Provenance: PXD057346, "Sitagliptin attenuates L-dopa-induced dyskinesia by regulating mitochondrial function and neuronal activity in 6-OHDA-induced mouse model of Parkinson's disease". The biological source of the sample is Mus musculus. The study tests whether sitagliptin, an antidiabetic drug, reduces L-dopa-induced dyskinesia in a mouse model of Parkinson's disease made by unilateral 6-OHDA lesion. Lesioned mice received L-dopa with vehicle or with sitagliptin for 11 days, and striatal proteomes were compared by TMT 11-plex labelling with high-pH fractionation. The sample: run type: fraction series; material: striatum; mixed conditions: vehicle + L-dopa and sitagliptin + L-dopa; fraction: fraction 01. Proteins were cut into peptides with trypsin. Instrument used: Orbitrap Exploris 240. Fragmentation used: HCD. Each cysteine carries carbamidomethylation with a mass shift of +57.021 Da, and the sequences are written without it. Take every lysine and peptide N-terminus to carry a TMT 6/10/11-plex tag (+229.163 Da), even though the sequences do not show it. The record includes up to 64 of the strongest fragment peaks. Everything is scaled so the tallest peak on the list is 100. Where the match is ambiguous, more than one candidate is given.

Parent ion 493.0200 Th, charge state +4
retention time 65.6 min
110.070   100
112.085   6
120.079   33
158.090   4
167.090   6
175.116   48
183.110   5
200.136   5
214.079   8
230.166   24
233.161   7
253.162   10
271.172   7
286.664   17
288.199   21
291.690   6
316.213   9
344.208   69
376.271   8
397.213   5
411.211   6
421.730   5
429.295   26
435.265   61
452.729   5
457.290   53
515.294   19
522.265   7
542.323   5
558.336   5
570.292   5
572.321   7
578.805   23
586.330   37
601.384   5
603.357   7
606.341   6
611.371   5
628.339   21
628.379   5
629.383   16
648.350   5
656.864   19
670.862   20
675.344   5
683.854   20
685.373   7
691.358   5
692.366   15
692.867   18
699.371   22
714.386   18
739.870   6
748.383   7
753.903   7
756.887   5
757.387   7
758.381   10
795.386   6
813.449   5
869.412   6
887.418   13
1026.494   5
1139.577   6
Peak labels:
* 175.116 = y1
* 288.199 = y2
* 435.265 = y3
* 572.321 = y4
* 286.664 = y4²⁺
* 758.381 = y6
* 887.418 = y7
* 522.265 = y8²⁺
* 578.805 = y9²⁺
* 628.339 = y10²⁺
* 692.366 = y11²⁺
* 756.887 = y12²⁺
* 344.208 = b1
* 457.290 = b2
* 586.330 = b3
* 714.386 = b4
* 813.449 = b5
* 606.341 = b8²⁺
* 670.862 = b9²⁺
* 699.371 = b10²⁺
* 158.090 = y1-NH3
* 271.172 = y2-NH3
* 869.412 = y7-H2O
* 1026.494 = y8-NH3
* 1139.577 = y9-NH3
* 570.292 = y9-NH3²⁺
* 683.854 = y11-NH3²⁺
* 316.213 = a1
* 429.295 = a2
* 558.336 = a3
* 110.070 = immonium H
* 112.085 = immonium R-NH3
* 120.079 = immonium F
* 230.166 = cleaved tag
* 692.867 = y11²⁺ isotope
* 757.387 = y12²⁺ isotope
Best candidate: NLEQVLREEGHFLR
Certainty: 99%
Other contenders: none in contention
Elemental formula: C84[13C]4H142N25[15N]O25; Theoretical neutral mass: 1968.0744 Da; Error: -11.9 ppm; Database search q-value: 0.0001; Protein match: E3 ubiquitin-protein ligase RNF213 (Rnf213, E9Q555); Residues: 4142-4155; Organism: Mus musculus; Order taken from the database: none